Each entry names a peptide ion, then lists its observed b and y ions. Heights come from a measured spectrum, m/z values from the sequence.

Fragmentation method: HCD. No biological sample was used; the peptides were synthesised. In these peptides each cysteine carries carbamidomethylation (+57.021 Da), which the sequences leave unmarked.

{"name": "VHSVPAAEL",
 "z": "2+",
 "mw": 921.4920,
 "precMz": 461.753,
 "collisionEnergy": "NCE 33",
 "masses": [791.405,662.362,591.325,500.271,423.235,332.182,331.685,324.167,296.166,261.145,260.648,237.135,132.102],
 "heights": [210,420,599,40,599,30,30,599,40,90,120,649,999],
 "label": ["b8","b7","b6","y5","b4","y3","b7^2","b3","b6^2","y2","b5^2","b2","y1"]}

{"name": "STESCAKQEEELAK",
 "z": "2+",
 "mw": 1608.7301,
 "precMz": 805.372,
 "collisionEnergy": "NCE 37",
 "masses": [1421.658,1292.615,1279.511,1205.583,1150.468,1045.552,1021.425,974.515,892.383,846.420,764.324,761.856,718.362,711.332,646.811,636.229,603.295,589.319,575.738,565.192,511.216,460.277,405.162,331.234,318.130,218.150,189.087,147.113],
 "heights": [60,130,180,160,160,260,130,380,200,270,40,50,220,80,150,110,110,210,40,70,50,160,140,310,190,999,470,789],
 "label": ["y12","y11","b11","y10","b10","y9","b9","y8","b8","y7","b7","y13^2","y6","y12^2","y11^2","b6","y10^2","y5","b10^2","b5","b9^2","y4","b4","y3","b3","y2","b2","y1"]}

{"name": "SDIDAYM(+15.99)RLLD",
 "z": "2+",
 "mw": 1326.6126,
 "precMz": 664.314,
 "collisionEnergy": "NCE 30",
 "masses": [1125.561,1081.498,1012.477,968.414,897.450,826.413,812.313,665.278,663.349,563.284,541.253,516.314,502.214,484.711,431.177,316.150,247.129,203.066,134.045],
 "heights": [130,420,999,230,579,589,40,40,340,60,90,250,160,450,300,260,310,589,30],
 "label": ["y9","b9","y8","b8","y7","y6","b7","b6","y5","y9^2","b9^2","y4","b5","b8^2","b4","b3","y2","b2","y1"]}

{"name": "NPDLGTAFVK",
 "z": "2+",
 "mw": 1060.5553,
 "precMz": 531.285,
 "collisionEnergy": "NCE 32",
 "masses": [947.520,850.467,735.440,622.356,565.334,474.263,464.287,440.214,393.250,327.130,246.181,212.103,147.113],
 "heights": [80,549,549,999,300,669,190,100,210,110,350,380,470],
 "label": ["y9","y8","y7","y6","y5","y9^2","y4","b4","y3","b3","y2","b2","y1"]}

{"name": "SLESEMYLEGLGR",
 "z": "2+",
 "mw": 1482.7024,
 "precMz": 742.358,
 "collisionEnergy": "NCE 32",
 "masses": [1283.594,1154.551,1067.519,938.476,840.344,807.436,677.281,644.373,546.241,531.289,417.198,402.246,345.224,330.166,232.140,201.123,175.119],
 "heights": [519,909,370,869,20,999,40,769,70,599,80,809,80,300,360,979,130],
 "label": ["y11","y10","y9","y8","b7","y7","b6","y6","b5","y5","b4","y4","y3","b3","y2","b2","y1"]}

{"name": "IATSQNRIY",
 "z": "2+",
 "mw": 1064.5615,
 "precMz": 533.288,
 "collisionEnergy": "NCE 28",
 "masses": [952.485,884.495,881.448,780.400,771.411,693.368,565.309,501.267,476.746,451.266,442.751,441.227,390.704,386.209,347.188,295.165,286.176,185.128,182.081],
 "heights": [430,60,999,400,100,210,170,10,30,30,40,120,30,80,20,40,80,420,110],
 "label": ["y8","b8","y7","y6","b7","y5","y4","b5","y8^2","y3","b8^2","y7^2","y6^2","b7^2","y5^2","y2","b3","b2","y1"]}

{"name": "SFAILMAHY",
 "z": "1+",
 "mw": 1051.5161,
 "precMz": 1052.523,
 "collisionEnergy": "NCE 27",
 "masses": [871.449,818.423,734.391,663.353,634.302,532.313,521.218,419.229,390.177,319.140,306.145],
 "heights": [679,120,280,180,290,310,400,310,470,999,240],
 "label": ["b8","y7","b7","b6","y5","b5","y4","b4","y3","y2","b3"]}

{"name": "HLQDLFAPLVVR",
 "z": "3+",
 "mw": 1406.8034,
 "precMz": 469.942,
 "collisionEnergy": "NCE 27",
 "masses": [825.425,801.498,754.388,654.430,607.320,583.393,494.236,486.340,379.209,377.698,373.256,327.719,304.164,292.200,274.187,251.150,247.622,175.119],
 "heights": [140,80,360,190,529,999,240,190,20,30,170,60,40,659,30,40,10,40],
 "label": ["b7","y7","b6","y6","b5","y5","b4","y4","b3","b6^2","y3","y6^2","b5^2","y5^2","y2","b2","b4^2","y1"]}

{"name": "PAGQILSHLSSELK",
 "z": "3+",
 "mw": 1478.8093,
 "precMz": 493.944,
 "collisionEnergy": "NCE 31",
 "masses": [1126.647,1013.563,900.479,813.446,804.436,691.886,676.388,667.377,656.367,627.856,610.817,580.345,563.827,563.304,507.285,502.780,476.271,467.261,459.264,450.743,407.227,402.722,354.177,260.197,226.119,169.097,147.113],
 "heights": [114,261,477,204,57,999,465,125,726,45,193,91,182,568,227,114,125,295,159,193,238,329,340,999,125,443,965],
 "label": ["y10","y9","y8","y7","b8","y13^2","y6","b7","y12^2","y11^2","b12^2","b6","y10^2","y5","y9^2","b10^2","y4","b5","b9^2","y8^2","y7^2","b8^2","b4","y2","b3","b2","y1"]}

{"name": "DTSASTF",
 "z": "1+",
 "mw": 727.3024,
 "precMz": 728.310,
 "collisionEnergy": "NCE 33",
 "masses": [462.183,375.151,354.166,304.114,267.134,217.082,166.086],
 "heights": [366,366,219,512,634,999,439],
 "label": ["b5","b4","y3","b3","y2","b2","y1"]}

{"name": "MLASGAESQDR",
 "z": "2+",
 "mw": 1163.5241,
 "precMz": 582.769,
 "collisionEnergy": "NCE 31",
 "masses": [1033.491,920.407,849.370,762.338,705.316,634.279,505.237,425.188,418.204,403.201,316.169,290.146,245.132,175.119],
 "heights": [120,999,539,280,100,140,140,30,30,20,130,30,360,110],
 "label": ["y10","y9","y8","y7","y6","y5","y4","y8^2","y3","b4","b3","y2","b2","y1"]}

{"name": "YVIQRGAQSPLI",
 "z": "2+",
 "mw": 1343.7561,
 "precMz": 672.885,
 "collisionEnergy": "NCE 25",
 "masses": [1213.669,1181.700,1082.632,1003.532,969.548,916.500,841.489,788.441,717.404,685.388,660.383,607.338,557.329,550.796,504.282,502.270,458.754,429.271,376.223,342.239,263.139,245.186,132.102],
 "heights": [80,10,190,649,100,340,60,100,20,20,100,280,40,420,20,260,50,410,50,999,420,80,50],
 "label": ["b11","y11","y10","b9","y9","b8","y8","b7","b6","y7","b5","b11^2","y5","b10^2","b4","b9^2","b8^2","y4","b3","y3","b2","y2","y1"]}

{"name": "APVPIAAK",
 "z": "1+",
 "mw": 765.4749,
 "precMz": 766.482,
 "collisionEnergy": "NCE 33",
 "masses": [695.445,620.377,598.392,549.340,499.324,478.302,402.271,365.218,289.187,268.166,218.150,169.097,147.113],
 "heights": [40,60,40,110,999,100,30,100,260,90,50,120,40],
 "label": ["y7","b7","y6","b6","y5","b5","y4","b4","y3","b3","y2","b2","y1"]}

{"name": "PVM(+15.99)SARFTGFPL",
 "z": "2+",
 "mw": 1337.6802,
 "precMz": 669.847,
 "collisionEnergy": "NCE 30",
 "masses": [1241.635,1142.566,1110.540,995.531,963.472,908.499,906.450,837.462,658.334,604.300,555.774,482.239,453.729,376.223,344.164,229.155,197.128],
 "heights": [30,120,470,80,80,20,20,10,10,50,90,60,10,20,50,999,90],
 "label": ["y11","y10","b10","y9","b9","y8","b8","y7","b6","b11^2","b10^2","b9^2","b8^2","y3","b3","y2","b2"]}